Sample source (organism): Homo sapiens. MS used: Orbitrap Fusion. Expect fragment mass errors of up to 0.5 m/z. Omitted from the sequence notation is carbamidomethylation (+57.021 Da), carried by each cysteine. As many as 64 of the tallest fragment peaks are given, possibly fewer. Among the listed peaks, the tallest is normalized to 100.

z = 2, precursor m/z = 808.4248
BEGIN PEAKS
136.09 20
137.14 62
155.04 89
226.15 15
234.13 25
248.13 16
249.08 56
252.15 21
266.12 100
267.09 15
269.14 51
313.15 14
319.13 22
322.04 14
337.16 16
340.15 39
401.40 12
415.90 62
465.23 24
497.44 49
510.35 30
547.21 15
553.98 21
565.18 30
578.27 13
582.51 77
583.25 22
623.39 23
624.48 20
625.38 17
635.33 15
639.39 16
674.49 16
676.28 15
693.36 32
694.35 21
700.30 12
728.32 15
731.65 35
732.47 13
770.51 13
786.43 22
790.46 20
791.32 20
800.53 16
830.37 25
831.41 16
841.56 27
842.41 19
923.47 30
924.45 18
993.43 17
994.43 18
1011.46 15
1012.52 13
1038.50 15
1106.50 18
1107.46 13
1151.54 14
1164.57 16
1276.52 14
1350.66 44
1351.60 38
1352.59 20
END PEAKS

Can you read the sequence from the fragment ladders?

With m/z 808.4248 and charge 2+, the precursor has a neutral mass of 1614.835 Da.

Starting from water plus a proton (19.018), the y series reads from the C-terminus:
y? 155.04: +136.02 = an unassigned stretch
y? 269.14: +114.10 = N
y? 340.15: +71.01 = A
y? 510.35: +170.20 = possibly A + V, or G + L/I (order not shown)
y? 623.39: +113.04 = L/I
y? 786.43: +163.04 = Y
y? 923.47: +137.04 = H
y? 1038.50: +115.03 = D
y? 1151.54: +113.04 = L/I
y? 1350.66: +199.12 = possibly A + K/Q (order not shown)
Gap from the last y ion to MH+: 265.18 = possibly H + K/Q (order not shown)

With a proton (1.007) as the starting point, the b ladder from the N-terminus reads:
b2 266.12: +265.11 = possibly H + K/Q (order not shown)
b3 337.16: +71.04 = A
b4 465.23: +128.07 = K/Q
b5 578.27: +113.04 = L/I
b6 693.36: +115.09 = D
b7 830.37: +137.01 = H
b8 993.43: +163.06 = Y
b9 1106.50: +113.07 = L/I
b11 1276.52: +170.02 = possibly A + V, or G + L/I (order not shown)
Taking water and the last b ion from MH+ leaves 321.31 = an unassigned stretch

So far the sequence reads [265.11 Da]A(K/Q)LDHYL[170.02 Da]AN[136.02 Da], with masses in place of the unread parts. Mass does not tell L from I, so L stands for either.

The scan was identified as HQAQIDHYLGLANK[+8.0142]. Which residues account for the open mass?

265.11 = HQ (calculated 265.117)
170.02 = GL (calculated 170.106)
136.02 = K[+8.0142] (calculated 136.109)
Its calculated mass is 1614.836 Da, and the precursor gives 1614.835.

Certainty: 99%
Fragment annotation: 155.04 is y1 | 269.14 is y2 | 340.15 is y3 | 510.35 is y5 | 623.39 is y6 | 786.43 is y7 | 923.47 is y8 | 1038.50 is y9 | 1151.54 is y10 | 1350.66 is y12 | 266.12 is b2 | 337.16 is b3 | 465.23 is b4 | 578.27 is b5 | 693.36 is b6 | 830.37 is b7 | 415.90 is b7(2+) | 993.43 is b8 | 497.44 is b8(2+) | 1106.50 is b9 | 553.98 is b9(2+) | 582.51 is b10(2+) | 1276.52 is b11 | 674.49 is b12(2+) | 137.14 is y1-H2O | 252.15 is y2-NH3 | 248.13 is b2-H2O | 249.08 is b2-NH3 | 319.13 is b3-H2O | 676.28 is b6-NH3 | 136.09 is immonium Y | 831.41 is b7 M+1 | 924.45 is y8 M+1 | 1107.46 is b9 M+1 | 1351.60 is y12 M+1